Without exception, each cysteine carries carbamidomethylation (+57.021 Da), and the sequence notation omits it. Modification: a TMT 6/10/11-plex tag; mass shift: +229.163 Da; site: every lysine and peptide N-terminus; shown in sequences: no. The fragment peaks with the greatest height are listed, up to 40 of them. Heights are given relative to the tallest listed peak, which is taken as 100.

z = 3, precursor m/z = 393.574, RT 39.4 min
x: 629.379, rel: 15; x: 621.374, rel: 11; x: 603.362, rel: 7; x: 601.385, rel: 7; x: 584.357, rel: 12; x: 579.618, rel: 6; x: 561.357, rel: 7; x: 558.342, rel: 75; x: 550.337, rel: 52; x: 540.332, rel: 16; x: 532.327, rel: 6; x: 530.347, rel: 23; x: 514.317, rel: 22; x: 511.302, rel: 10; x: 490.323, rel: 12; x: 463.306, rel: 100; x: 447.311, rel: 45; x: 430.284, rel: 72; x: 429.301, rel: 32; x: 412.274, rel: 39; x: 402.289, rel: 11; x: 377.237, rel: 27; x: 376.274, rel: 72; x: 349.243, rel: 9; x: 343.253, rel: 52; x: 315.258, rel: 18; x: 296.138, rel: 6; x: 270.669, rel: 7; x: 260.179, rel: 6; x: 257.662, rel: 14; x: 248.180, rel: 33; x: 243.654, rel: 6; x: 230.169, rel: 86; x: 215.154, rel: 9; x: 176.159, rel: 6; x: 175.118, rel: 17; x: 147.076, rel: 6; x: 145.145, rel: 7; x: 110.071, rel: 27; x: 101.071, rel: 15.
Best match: LSQASSK
Confidence: 99%
Next best: none
Modifications: only the fixed ones
Theoretical neutral mass: 1177.7072 Da
Share of listed intensity explained: 68%
Cleavages seen: 6 of 6
Order not fixed by the main ion series: none
Fragment annotation: 101.071 -> imm(Q) | 230.169 -> cleaved tag | 315.258 -> a1 | 343.253 -> b1 | 376.274 -> y1 | 402.289 -> a2 | 412.274 -> b2-H2O | 430.284 -> b2 | 463.306 -> y2 | 530.347 -> a3 | 532.327 -> y3-H2O | 540.332 -> b3-H2O | 550.337 -> y3 | 558.342 -> b3 | 601.385 -> a4 | 603.362 -> y4-H2O | 621.374 -> y4 | 629.379 -> b4

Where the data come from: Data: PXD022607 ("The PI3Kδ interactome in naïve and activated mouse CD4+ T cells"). Organism(s): Mus musculus. Sample conditions: material: CD4+ T cell blasts; extract: streptavidin affinity purification; mixed: p110δ-AviTag vs control pull-down, unstimulated vs TCR-stimulated. Protease: trypsin. Instrument: Q Exactive Plus (fragmentation by HCD).